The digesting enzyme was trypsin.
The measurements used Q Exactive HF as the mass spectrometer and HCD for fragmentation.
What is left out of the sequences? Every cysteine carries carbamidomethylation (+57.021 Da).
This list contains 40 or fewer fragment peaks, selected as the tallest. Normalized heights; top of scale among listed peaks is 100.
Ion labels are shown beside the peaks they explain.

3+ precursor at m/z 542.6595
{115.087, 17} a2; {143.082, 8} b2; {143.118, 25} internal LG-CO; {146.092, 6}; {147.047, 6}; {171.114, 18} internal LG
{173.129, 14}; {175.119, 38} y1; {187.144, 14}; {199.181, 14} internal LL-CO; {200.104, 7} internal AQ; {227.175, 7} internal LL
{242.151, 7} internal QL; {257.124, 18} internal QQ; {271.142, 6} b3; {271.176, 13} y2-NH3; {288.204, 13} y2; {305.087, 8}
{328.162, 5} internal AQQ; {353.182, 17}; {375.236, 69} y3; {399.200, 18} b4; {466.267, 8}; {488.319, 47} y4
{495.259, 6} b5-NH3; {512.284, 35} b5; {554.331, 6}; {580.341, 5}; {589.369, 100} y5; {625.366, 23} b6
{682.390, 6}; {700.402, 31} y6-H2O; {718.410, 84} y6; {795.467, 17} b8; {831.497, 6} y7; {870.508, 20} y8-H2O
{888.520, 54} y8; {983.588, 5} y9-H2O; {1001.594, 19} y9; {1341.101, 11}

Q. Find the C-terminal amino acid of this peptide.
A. It is arginine (R).

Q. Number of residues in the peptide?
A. It contains 15 residues.

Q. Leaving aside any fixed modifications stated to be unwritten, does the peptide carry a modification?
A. The answer is no.

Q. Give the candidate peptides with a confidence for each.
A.
#1 AAQQLLLGLETLSLR, 0.99

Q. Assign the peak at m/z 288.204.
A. The identity of the m/z 288.204 peak is y2: the last 2 residues (LR), charge 1+.

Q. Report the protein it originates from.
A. O-acetylhomoserine aminocarboxypropyltransferase (SMACR_02379, A0A8S8ZSU4), residues 279 to 293.

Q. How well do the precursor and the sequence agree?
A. The error is +3.4 ppm relative to the theoretical m/z of 542.6577.

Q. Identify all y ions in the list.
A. y1, y2, y3, y4, y5, y6, y7, y8 and y9.